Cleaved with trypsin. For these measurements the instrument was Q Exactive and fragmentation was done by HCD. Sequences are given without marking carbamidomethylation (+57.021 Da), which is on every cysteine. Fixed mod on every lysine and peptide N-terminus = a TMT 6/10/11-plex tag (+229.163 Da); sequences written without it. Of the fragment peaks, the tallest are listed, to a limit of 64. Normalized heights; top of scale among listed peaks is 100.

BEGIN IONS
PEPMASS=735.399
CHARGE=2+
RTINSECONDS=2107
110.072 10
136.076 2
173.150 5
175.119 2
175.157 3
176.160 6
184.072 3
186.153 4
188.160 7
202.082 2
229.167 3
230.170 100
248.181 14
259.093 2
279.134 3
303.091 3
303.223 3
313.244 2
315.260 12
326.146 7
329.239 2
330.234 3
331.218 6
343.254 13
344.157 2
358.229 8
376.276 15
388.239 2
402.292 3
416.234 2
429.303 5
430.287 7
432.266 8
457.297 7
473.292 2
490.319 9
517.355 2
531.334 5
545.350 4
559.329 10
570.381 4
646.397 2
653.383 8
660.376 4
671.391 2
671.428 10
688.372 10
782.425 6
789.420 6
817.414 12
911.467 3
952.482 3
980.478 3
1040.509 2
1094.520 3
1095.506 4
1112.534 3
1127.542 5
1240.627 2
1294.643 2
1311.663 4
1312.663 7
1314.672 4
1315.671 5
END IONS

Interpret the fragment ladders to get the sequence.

From precursor m/z 735.399 and charge 2+, the neutral mass comes to 1468.783 Da.

y series (read from the C-terminus; start 19.018, water plus a proton):
y1 376.276: +357.258 = K(+229.16)
y2 490.319: +114.043 = N
y3 653.383: +163.064 = Y
y4 782.425: +129.042 = E
y5 911.467: +129.042 = E
y6 1040.509: +129.042 = E
y7 1127.542: +87.033 = S
MH+ - last y ion: 342.25 = L/I with the terminal +229.16

b series, read from the N-terminus, beginning at a proton (1.007):
b1 343.254: +342.247 = L/I with the terminal +229.16
b2 430.287: +87.033 = S
b3 559.329: +129.042 = E
b4 688.372: +129.043 = E
b5 817.414: +129.042 = E
b6 980.478: +163.064 = Y
b7 1094.520: +114.042 = N
From the end of the b ladder to the whole peptide (MH+, less water): 357.26 = K(+229.16)

With a calculated mass of 1468.782 Da, LSEEEYNK is the matched peptide. Caveat: nothing in these steps tells L from I.

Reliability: 99%
Assigned peaks: 376.276 y1, 490.319 y2, 653.383 y3, 782.425 y4, 911.467 y5, 1040.509 y6, 1127.542 y7, 343.254 b1, 430.287 b2, 559.329 b3, 688.372 b4, 817.414 b5, 980.478 b6, 1094.520 b7, 473.292 y2-NH3, 315.260 a1, 402.292 a2, 531.334 a3, 660.376 a4, 789.420 a5, 952.482 a6, 136.076 imm(Y), 230.170 cleaved tag